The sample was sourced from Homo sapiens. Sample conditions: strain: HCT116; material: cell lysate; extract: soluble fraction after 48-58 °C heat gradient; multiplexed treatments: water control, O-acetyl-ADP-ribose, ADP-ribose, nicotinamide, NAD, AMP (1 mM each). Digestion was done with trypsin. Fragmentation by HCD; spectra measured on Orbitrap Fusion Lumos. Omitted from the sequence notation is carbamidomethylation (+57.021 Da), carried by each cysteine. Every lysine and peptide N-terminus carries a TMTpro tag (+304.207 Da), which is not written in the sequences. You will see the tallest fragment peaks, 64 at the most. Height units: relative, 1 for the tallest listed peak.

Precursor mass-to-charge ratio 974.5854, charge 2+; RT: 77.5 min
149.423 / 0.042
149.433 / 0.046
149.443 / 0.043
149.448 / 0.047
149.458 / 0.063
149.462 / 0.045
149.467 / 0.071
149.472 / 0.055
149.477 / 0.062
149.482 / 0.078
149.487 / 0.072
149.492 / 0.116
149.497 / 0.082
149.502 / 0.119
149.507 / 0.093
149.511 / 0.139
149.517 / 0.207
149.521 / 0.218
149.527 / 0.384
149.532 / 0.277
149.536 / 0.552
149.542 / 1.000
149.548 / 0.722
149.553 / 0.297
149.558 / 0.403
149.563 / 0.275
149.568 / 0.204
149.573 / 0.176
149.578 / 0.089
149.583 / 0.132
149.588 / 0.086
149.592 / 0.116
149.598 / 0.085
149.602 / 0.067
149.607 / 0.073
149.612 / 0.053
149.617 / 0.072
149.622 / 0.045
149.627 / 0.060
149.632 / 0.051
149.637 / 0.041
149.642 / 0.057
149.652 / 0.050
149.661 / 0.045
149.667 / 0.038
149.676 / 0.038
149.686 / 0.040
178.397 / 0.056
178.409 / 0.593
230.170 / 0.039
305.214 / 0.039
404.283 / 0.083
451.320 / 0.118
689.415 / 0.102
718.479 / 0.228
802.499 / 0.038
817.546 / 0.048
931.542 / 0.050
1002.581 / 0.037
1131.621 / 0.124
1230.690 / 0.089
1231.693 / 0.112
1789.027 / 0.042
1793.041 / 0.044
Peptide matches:
1. VGLDIEAEVPAVK 90%
PTMs: only the fixed ones
Chemical formula: C76[13C]14H152N16[15N]4O26
Precursor error: +1.3 ppm
Explained peaks:
451.320	y1
718.479	y4
817.546	y5
404.283	b1
689.415	b4
802.499	b5
931.542	b6
1002.581	b7
1131.621	b8
1230.690	b9
305.214	cleaved tag
1231.693	b9 13C